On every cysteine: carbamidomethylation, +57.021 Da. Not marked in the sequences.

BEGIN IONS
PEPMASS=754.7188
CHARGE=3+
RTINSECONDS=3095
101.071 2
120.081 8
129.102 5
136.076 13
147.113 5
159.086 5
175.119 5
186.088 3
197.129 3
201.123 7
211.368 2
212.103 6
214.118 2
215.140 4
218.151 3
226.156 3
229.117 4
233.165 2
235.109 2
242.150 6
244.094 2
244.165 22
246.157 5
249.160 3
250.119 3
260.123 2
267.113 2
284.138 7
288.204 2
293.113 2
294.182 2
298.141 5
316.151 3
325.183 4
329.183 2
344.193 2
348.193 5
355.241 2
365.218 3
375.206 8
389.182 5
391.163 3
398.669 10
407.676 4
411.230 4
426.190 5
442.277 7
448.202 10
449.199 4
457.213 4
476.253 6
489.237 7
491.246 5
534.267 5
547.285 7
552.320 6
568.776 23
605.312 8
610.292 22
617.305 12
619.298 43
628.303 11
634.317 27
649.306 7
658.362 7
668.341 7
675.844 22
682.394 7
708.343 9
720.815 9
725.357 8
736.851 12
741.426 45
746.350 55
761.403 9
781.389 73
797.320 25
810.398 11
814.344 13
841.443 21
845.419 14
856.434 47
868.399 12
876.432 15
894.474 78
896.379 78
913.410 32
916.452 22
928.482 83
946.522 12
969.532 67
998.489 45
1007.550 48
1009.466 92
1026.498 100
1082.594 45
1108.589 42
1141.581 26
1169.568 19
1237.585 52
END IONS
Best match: QGENNRDVIQTLLFSATMPK
P(correct): 99%
Mods: none; Molecular formula: C97H160N28O32S; Monoisotopic mass: 2261.1474 Da; Mass error: -5.7 ppm; Explained intensity: 53%; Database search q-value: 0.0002; Source protein: RNA helicase (PPAR00522_LOCUS5932, A0A7S0UVH6); Location: 273-292; Precursor neutral mass: 2261.135 Da
Peak assignments: 101.07 [a1], 120.08 [F immonium], 129.10 [y1-H2O], 147.11 [y1], 186.09 [b2], 197.13 [int(TL-H2O)], 215.14 [int(TL)], 226.16 [y2-H2O], 235.11 [int(FS)], 242.15 [int(IQ)], 244.09 [int(EN)], 244.17 [y2], 260.12 [int(SAT)], 348.19 [int(LFS)], 375.21 [y3], 391.16 [int(SATM)], 398.67 [b7-H2O²⁺], 407.68 [b7²⁺], 448.20 [b8-H2O²⁺], 457.21 [b8²⁺], 476.25 [y4], 547.29 [y5], 568.78 [b10-H2O²⁺], 617.31 [y6-NH3], 619.30 [b11-H2O²⁺], 628.30 [b11²⁺], 634.32 [y6], 675.84 [b12-H2O²⁺], 781.39 [y7], 797.32 [b7-NH3], 814.34 [b7], 894.47 [y8], 896.38 [b8-NH3], 913.41 [b8], 1007.55 [y9], 1009.47 [b9-NH3], 1026.50 [b9], 1108.59 [y10], 1237.59 [b11-H2O]

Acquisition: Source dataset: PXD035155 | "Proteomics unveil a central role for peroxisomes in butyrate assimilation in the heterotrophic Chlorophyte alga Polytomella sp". The sample originates from Polytomella sp. SAG 198.80. Sample conditions: strain: SAG 198.80; material: cells; medium: HAP medium with acetate (1 gC/L); time: exponential growth phase. The peptides come from proteins digested with trypsin. Data acquired on Q Exactive HF.